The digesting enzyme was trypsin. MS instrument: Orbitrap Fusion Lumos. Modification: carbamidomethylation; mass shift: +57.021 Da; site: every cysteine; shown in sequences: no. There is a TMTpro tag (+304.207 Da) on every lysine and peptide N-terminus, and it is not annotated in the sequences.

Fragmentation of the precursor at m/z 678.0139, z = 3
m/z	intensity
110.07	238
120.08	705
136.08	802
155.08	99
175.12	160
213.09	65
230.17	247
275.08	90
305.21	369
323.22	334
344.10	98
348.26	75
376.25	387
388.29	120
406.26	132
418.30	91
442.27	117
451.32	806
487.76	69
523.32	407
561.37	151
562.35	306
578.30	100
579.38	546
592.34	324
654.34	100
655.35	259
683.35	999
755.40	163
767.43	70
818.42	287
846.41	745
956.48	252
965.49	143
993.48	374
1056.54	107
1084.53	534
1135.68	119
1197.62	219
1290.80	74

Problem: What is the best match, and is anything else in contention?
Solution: AFCYFCNSVQK 99%

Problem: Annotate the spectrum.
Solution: b3 = 683.35, y1 = 451.32, immonium Y = 136.08, b4 = 846.41, immonium F = 120.08, y2 = 579.38, b2 = 523.32, b1 = 376.25, b5 = 993.48, intact tag = 305.21, y2-NH3 = 562.35, a4 = 818.42, a3 = 655.35, y2-H2O = 561.37, a5 = 965.49, internal CN = 275.08, a1 = 348.26

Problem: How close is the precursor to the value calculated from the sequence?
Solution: A theoretical m/z of 678.0141 puts the error at -0.2 ppm.

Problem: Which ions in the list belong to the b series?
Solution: b1, b2, b3, b4 and b5.

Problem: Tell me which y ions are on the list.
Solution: y1 and y2.

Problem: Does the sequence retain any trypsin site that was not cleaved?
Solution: No, none.